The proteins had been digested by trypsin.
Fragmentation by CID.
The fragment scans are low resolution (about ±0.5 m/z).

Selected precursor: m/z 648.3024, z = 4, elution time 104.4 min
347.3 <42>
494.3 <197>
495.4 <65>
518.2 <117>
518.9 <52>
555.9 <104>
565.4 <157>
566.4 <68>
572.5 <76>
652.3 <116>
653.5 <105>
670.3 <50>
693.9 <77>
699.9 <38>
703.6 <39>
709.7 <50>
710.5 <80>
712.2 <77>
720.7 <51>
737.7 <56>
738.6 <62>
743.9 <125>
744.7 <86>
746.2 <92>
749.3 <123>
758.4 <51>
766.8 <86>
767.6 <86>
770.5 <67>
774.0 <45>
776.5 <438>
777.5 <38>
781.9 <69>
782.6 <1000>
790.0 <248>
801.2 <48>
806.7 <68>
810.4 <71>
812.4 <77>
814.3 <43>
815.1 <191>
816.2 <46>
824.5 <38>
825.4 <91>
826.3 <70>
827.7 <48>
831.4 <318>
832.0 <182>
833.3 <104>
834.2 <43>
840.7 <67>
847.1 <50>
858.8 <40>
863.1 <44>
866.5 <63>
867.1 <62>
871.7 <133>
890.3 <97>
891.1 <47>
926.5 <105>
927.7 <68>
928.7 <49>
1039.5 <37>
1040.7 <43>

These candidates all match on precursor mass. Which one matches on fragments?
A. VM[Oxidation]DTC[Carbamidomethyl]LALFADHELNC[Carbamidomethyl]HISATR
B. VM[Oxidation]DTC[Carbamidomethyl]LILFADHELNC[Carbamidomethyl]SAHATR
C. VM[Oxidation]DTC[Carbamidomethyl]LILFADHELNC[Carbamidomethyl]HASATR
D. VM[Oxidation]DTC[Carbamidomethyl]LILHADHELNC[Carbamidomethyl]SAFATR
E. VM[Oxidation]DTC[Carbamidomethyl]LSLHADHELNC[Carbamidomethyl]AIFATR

Chosen: D (VM[Oxidation]DTC[Carbamidomethyl]LILHADHELNC[Carbamidomethyl]SAFATR).

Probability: 99%
Matched peaks: {"b(13)++": 776.5, "y(21)+++ or b(7)-H2O": 831.4, "y(4)": 494.3, "y(14)++": 815.1, "y(5)": 565.4, "y(15)++": 871.7, "y(19)+++": 743.9, "b(13)+++": 518.2, "y(6)": 652.3, "y(8)": 926.5, "b(14)+++": 555.9, "b(14)++": 833.3, "b(15)++": 890.3, "y(13)++": 746.2, "y(7)": 812.4, "y(5) isotope": 566.4, "y(8) isotope": 927.7, "y(4) isotope": 495.4, "y(3)": 347.3, "y(9)": 1039.5}